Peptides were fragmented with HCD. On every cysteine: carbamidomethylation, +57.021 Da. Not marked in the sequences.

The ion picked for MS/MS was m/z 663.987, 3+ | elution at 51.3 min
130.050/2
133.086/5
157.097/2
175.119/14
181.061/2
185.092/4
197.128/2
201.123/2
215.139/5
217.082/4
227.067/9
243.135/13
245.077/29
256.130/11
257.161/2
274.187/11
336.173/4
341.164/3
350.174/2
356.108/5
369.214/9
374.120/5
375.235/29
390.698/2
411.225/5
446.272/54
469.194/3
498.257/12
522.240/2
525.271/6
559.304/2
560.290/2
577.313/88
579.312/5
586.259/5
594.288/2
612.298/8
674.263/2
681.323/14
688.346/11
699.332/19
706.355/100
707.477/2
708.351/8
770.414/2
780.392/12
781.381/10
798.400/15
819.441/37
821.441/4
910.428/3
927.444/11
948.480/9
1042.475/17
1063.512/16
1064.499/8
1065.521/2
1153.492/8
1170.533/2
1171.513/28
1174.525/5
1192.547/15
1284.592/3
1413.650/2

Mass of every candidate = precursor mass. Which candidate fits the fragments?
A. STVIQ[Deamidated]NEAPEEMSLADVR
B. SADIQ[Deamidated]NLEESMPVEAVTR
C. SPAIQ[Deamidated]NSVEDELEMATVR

Option C. For the b and y ions, the match counts are 2 for A, 3 for B and 22 for C.

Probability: 90%
Could also be: SPAIQN[Deamidated]SVEDELEMATVR (confidence 5%)
What each peak is (first sequence):
| m/z | ion |
|---|---|
| 157.097 | a2 |
| 175.119 | y1 |
| 185.092 | b2 |
| 201.123 | int. TV |
| 215.139 | int. IQ[Deamidated]-CO |
| 217.082 | int. ED-CO |
| 227.067 | int. ED-H2O |
| 243.135 | int. IQ[Deamidated] |
| 245.077 | int. ED |
| 256.130 | b3 |
| 257.161 | y2-NH3 |
| 274.187 | y2 |
| 356.108 | int. EDE-H2O |
| 369.214 | b4 |
| 374.120 | int. EDE |
| 375.235 | y3 |
| 411.225 | int. PAIQ[Deamidated] |
| 446.272 | y4 |
| 498.257 | b5 |
| 525.271 | int. PAIQ[Deamidated]N |
| 559.304 | y5-H2O |
| 560.290 | y5-NH3 |
| 577.313 | y5 |
| 594.288 | b6-H2O |
| 612.298 | b6 |
| 681.323 | b7-H2O |
| 688.346 | y6-H2O |
| 699.332 | b7 |
| 706.355 | y6 |
| 780.392 | b8-H2O |
| 781.381 | b8-NH3 |
| 798.400 | b8 |
| 819.441 | y7 |
| 927.444 | b9 |
| 948.480 | y8 |
| 1042.475 | b10 |
| 1063.512 | y9 |
| 1153.492 | b11-H2O |
| 1171.513 | b11 |
| 1192.547 | y10 |
| 1284.592 | b12 |
| 1413.650 | b13 |